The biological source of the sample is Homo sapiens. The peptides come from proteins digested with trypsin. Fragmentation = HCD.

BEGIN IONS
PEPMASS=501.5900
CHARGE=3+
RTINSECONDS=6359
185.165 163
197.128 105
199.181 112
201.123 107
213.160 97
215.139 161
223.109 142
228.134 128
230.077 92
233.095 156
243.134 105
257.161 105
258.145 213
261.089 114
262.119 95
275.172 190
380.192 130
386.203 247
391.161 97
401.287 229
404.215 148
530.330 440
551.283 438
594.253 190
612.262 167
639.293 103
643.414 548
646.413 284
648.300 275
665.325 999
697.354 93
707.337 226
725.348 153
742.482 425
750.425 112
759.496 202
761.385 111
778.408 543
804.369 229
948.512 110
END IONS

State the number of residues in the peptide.
Residues: 14.

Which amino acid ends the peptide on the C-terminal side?
Lysine, symbol K.

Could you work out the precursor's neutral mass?
1501.748 Da, the result of (m/z minus 1.00728) times 3.

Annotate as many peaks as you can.
275.172 is y2 +QK, 404.215 is y3 +E, 551.283 is y4 +F, 665.325 is y5 +N, 778.408 is y6 +I, 948.512 is y8 +GI, 230.077 is b3 +GDG, 612.262 is b7, 725.348 is b8 +I, 257.161 is y2-18, 258.145 is y2-17, 386.203 is y3-18, 648.300 is y5-17, 761.385 is y6-17, 594.253 is b7-18, 707.337 is b8-18, 697.354 is a8, 197.128 is int PV, 228.134 is int IN, 262.119 is int NF, 391.161 is int NFE

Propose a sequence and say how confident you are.
GDGPVQ[Deamidated]GIINFEQK 0.99

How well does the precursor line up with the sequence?
Computed m/z 501.5877, giving +4.6 ppm error.

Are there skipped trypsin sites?
Zero missed sites.

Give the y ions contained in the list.
y2, y3, y4, y5, y6 and y8.